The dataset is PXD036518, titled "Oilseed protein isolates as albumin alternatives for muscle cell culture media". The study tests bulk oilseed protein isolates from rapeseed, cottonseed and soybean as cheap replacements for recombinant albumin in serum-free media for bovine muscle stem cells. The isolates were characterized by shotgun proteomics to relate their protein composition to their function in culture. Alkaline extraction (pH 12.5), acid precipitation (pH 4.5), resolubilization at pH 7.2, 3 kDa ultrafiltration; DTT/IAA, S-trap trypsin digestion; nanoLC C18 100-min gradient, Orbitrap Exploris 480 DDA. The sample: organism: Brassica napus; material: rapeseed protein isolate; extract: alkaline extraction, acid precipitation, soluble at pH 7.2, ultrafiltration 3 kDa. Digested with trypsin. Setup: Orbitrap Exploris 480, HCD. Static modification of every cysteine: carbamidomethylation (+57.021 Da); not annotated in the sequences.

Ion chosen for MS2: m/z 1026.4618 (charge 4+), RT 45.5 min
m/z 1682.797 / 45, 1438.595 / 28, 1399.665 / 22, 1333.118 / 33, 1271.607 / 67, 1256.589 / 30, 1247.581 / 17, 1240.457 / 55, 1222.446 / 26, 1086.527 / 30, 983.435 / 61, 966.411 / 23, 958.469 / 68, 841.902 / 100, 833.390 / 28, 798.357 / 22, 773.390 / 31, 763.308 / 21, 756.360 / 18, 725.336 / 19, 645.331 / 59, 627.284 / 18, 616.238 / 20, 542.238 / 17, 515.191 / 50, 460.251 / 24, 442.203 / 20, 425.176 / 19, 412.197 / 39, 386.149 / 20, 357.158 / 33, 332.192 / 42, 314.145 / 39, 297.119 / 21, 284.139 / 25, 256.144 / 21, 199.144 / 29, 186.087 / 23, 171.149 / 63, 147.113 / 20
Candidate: VVPGCAETFM(ox)DSQPMQGQQQGQPWQGQQGQQGQQGQK
Conf.: probable, 85%
Mass error: +1.6 ppm | Explained intensity: 77% | Bond coverage: 12 of 36 | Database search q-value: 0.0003 | Protein match: 11S globulin (DARMORV10_A01P09420.1, A0A816XM00) | Residues: 109-145 | Observed mass: 4101.818 Da | Order not fixed by the main ion series: P3-Q13, P14-Q22, P23-W24, G26-Q27, G29-Q30, G32-Q33, G35-Q36
Fragment assignments:
| m/z | ion |
|---|---|
| 147.113 | y1 |
| 332.192 | y3 |
| 460.251 | y4 |
| 645.331 | y6 |
| 773.390 | y7 |
| 958.469 | y9 |
| 1086.527 | y10 |
| 1271.607 | y12 |
| 1399.665 | y13 |
| 1682.797 | y15 |
| 841.902 | y15²⁺ |
| 1333.118 | y24²⁺ |
| 199.144 | b2 |
| 1438.595 | b13 |
| 756.360 | y7-NH3 |
| 833.390 | y15-NH3²⁺ |
| 171.149 | a2 |
| 186.087 | int QG |
| 256.144 | int PW-CO |
| 284.139 | int PW |
| 314.145 | int QGQ |
| 357.158 | int QPM |
| 386.149 | int PGCA |
| 412.197 | int QPW |
| 442.203 | int QGQQ |
| 515.191 | int PGCAE |
| 542.238 | int PMQGQ |
| 616.238 | int PGCAET |
| 725.336 | int PWQGQQ |